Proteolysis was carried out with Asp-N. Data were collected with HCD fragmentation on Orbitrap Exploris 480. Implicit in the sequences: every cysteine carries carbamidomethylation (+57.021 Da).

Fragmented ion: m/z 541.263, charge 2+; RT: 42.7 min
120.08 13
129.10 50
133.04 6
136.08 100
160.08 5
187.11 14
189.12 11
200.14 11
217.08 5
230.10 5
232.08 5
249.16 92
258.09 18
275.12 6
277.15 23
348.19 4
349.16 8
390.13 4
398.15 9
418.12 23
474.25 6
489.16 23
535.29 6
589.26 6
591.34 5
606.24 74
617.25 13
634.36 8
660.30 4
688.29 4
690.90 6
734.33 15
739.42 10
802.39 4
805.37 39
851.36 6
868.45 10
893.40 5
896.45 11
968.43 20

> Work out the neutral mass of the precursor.
In daltons, 1080.511, from (m/z − 1.00728) × 2.

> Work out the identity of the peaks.
189.12 = y2; 349.16 = y3; 606.24 = y5; 734.33 = y6; 805.37 = y7; 968.43 = y8; 277.15 = b2; 348.19 = b3; 893.40 = b7; 249.16 = a2; 200.14 = internal AK; 230.10 = internal PC-28; 232.08 = internal CA; 258.09 = internal PC; 418.12 = internal PCC; 489.16 = internal PCCA; 133.04 = C(cam) immonium; 136.08 = Y immonium

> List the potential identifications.
LYAKPCCAV
Probability: 99%

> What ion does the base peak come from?
mz=136.08; ion=Y immonium; description=the immonium ion of tyrosine